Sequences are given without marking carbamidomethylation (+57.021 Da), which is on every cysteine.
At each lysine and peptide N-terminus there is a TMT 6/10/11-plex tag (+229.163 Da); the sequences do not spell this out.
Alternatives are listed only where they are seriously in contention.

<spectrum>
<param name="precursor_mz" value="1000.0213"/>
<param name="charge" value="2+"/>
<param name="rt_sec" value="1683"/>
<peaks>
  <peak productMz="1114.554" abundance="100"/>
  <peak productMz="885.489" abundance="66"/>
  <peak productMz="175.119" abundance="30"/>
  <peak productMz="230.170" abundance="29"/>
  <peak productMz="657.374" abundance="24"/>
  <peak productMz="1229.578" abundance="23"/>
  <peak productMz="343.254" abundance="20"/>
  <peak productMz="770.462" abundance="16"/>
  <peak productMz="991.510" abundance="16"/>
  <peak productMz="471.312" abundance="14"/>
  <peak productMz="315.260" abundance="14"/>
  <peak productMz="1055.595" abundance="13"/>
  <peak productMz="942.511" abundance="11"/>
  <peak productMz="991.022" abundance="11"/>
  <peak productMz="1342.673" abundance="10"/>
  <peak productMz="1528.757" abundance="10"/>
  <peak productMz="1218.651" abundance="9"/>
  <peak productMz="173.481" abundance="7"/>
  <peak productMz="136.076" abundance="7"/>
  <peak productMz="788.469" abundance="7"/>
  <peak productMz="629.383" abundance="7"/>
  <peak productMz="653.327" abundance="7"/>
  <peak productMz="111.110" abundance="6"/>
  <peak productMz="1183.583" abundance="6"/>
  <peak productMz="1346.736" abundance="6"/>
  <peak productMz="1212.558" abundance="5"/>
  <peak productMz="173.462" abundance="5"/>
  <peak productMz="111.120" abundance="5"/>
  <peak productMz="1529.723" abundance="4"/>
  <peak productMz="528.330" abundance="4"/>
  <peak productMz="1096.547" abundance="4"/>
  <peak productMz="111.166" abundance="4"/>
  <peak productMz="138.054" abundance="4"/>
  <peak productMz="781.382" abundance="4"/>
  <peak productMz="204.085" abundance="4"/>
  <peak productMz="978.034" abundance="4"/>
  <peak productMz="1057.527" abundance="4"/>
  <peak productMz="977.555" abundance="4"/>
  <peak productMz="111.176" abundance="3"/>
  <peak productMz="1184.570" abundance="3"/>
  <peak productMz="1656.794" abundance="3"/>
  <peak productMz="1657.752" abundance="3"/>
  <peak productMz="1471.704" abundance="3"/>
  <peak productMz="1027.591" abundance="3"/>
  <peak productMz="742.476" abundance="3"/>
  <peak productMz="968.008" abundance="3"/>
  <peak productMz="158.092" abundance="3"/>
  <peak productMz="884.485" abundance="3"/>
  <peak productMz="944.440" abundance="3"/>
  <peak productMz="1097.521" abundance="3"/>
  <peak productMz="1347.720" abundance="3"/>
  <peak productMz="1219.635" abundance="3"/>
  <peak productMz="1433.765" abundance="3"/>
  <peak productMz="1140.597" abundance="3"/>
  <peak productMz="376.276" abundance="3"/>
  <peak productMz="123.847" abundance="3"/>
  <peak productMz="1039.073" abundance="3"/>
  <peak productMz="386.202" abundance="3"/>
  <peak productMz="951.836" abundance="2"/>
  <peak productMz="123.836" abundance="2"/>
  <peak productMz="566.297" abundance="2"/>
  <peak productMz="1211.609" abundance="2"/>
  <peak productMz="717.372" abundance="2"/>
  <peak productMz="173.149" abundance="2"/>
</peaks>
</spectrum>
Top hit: LQGELN(+0.98)GLYQSYLDR
Match probability: 99%
Mass error: +1.0 ppm | Intensity explained: 80% | Bonds covered: 12 of 14 | Neutral mass: 1998.028 Da | Residues the ladder does not order: Y12-D14
Marked peaks:
y1 +R	175.119
y4 +YLD	566.297
y5 +S	653.327
y6 +Q	781.382
y7 +Y	944.440
y8 +L	1057.527
y9 +G	1114.554
y10 +N(+0.98)	1229.578
y11 +L	1342.673
y12 +E	1471.704
y14 +QG	1656.794
b1 +L	343.254
b2 +Q	471.312
b3 +G	528.330
b4 +E	657.374
b5 +L	770.462
b6 +N(+0.98)	885.489
b7 +G	942.511
b8 +L	1055.595
b9 +Y	1218.651
b10 +Q	1346.736
b11 +S	1433.765
y1-NH3	158.092
y3-NH3	386.202
y9-H2O	1096.547
y9-NH3	1097.521
y10-NH3	1212.558
a1	315.260
a4	629.383
p-H2O++	991.022
p-NH3++	991.510
Y immonium	136.076
intact tag	230.170

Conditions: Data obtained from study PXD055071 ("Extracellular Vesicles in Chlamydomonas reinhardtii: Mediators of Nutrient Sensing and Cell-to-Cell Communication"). Sample source (organism): Chlamydomonas reinhardtii. Experimental condition: material: extracellular vesicles from culture medium. Peptides were generated by digestion with trypsin. How were the spectra acquired? On Orbitrap Fusion, using HCD.